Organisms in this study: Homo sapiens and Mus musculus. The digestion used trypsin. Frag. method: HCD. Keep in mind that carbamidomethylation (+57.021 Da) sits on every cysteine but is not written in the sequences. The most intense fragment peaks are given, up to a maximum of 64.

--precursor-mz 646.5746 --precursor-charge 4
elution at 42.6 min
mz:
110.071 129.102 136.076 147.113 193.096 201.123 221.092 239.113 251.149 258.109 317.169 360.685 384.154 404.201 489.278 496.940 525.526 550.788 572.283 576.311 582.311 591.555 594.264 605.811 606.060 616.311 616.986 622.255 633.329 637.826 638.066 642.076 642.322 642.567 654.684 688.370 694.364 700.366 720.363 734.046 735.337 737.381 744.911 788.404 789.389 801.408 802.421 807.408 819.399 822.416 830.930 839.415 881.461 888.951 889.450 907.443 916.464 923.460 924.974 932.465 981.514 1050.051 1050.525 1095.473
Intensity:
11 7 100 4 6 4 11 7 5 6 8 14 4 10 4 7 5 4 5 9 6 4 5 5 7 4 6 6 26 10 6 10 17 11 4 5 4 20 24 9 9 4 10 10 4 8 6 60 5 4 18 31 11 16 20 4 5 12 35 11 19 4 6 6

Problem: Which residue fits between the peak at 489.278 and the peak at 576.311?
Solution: They sit 87.033 apart, and that matches serine (S) (residue mass 87.032).

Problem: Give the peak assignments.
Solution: 147.113 -> y1, 489.278 -> y4, 576.311 -> y5, 633.329 -> y6, 317.169 -> y6²⁺, 720.363 -> y7, 360.685 -> y7²⁺, 404.201 -> y8²⁺, 688.370 -> y13²⁺, 744.911 -> y14²⁺, 496.940 -> y14³⁺, 802.421 -> y15²⁺, 830.930 -> y16²⁺, 881.461 -> y17²⁺, 924.974 -> y18²⁺, 616.986 -> y18³⁺, 981.514 -> y19²⁺, 654.684 -> y19³⁺, 1050.051 -> y20²⁺, 700.366 -> y20³⁺, 734.046 -> y21³⁺, 550.788 -> y21⁴⁺, 788.404 -> y22³⁺, 591.555 -> y22⁴⁺, 605.811 -> y23⁴⁺, 221.092 -> b2, 384.154 -> b3, 622.255 -> b5, 735.337 -> b6, 1095.473 -> b10, 839.415 -> b15²⁺, 888.951 -> b16²⁺, 932.465 -> b17²⁺, 129.102 -> y1-H2O, 616.311 -> y6-NH3, 789.389 -> y8-H2O, 822.416 -> y16-NH3²⁺, 916.464 -> y18-NH3²⁺, 923.460 -> b17-H2O²⁺, 193.096 -> a2, 594.264 -> a5, 642.076 -> precursor-H2O⁴⁺, 642.322 -> precursor-NH3⁴⁺, 201.123 -> int LS, 239.113 -> int TH, 251.149 -> int HL, 110.071 -> H immonium, 136.076 -> Y immonium, 606.060 -> y23⁴⁺ M+1, 642.567 -> precursor-NH3⁴⁺ M+1, 889.450 -> b16²⁺ M+1

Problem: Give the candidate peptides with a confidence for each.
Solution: YGYTHLSTGDLLRAEVSSGSERGK (very strong)